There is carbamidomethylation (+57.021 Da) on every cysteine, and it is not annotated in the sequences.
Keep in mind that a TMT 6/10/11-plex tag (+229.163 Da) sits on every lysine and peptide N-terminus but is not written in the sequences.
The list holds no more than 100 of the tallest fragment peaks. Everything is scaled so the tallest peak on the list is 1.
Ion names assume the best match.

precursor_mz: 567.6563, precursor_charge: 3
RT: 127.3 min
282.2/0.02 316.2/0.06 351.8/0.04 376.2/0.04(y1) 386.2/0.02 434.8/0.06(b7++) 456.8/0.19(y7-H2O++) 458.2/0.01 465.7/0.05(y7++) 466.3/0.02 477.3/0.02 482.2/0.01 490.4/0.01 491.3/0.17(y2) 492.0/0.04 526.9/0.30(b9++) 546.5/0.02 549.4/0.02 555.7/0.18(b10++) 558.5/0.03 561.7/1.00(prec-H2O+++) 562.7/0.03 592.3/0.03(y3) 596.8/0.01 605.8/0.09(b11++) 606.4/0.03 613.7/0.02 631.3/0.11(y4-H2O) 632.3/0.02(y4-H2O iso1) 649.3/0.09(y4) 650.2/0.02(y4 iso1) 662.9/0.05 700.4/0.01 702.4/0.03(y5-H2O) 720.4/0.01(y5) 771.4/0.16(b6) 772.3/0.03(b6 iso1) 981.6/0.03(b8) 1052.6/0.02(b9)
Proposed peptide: LDQGGAPLAGTN[Deamidated]K
Confidence in the match: very likely, 90%
Monoisotopic mass: 1699.9510 Da
Mass error: -2.3 ppm
Matched intensity: 85%
Bonds covered: 7 of 12
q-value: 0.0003
Protein match: Fructose-bisphosphate aldolase B (Aldob, P00884)
Position in protein: 109-121
Observed mass: 1699.947 Da
Residues the ladder does not order: L1-A6

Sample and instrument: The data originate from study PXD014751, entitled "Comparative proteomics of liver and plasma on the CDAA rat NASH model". The biological material was derived from Rattus norvegicus. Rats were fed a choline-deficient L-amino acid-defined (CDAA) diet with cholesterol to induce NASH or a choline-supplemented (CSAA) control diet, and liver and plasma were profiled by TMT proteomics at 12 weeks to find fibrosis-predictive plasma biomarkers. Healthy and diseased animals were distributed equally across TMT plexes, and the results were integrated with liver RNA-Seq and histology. The sample: strain: Han Wistar (RjHan:WI); time: 12 weeks on diet; diet: CDAA and CSAA animals mixed in one TMT plex. The proteins underwent trypsin digestion. Fragmentation by CID; spectra measured on Orbitrap Fusion Lumos. Fragment m/z values are accurate only to about 0.5.